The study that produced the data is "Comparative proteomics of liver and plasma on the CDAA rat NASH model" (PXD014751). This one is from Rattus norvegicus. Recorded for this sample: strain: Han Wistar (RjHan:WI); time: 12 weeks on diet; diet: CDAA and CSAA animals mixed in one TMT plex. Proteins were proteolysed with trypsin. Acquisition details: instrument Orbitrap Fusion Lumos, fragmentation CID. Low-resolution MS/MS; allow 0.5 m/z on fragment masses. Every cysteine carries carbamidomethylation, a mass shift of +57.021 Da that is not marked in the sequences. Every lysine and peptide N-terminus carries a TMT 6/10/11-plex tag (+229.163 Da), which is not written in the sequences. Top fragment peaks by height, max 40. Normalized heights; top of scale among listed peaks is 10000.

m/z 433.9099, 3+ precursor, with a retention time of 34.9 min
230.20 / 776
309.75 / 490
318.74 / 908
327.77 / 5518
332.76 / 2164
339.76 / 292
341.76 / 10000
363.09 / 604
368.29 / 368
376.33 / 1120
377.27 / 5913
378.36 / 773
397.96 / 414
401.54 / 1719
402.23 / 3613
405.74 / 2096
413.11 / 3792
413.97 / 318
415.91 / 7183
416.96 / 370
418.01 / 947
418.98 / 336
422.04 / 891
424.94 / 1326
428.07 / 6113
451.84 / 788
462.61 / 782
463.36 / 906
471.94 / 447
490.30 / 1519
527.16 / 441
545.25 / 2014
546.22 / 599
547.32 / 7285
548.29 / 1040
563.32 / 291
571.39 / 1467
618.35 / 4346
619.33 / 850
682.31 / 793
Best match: NGGSHAGNK, 99%
Modified residues: only the fixed ones; Formula: C48[13C]8H92N16[15N]2O17; Error: -1.4 ppm; Share of listed intensity explained: 58%; Backbone bonds with an ion: 6 of 8; Precursor neutral mass: 1298.708 Da; Order not shown by the fragments: N1-G3
Matched peaks:
y4++: 309.75
b5-H2O++: 332.76
b5++: 341.76
y1+: 376.33
b6++: 377.27
b7++: 405.74
y6++: 422.04
precursor-H2O+++: 428.07
y2+: 490.30
b4+: 545.25
b4+ isotope: 546.22
y3+: 547.32
y3+ isotope: 548.29
y4+: 618.35
y4+ isotope: 619.33
b5+: 682.31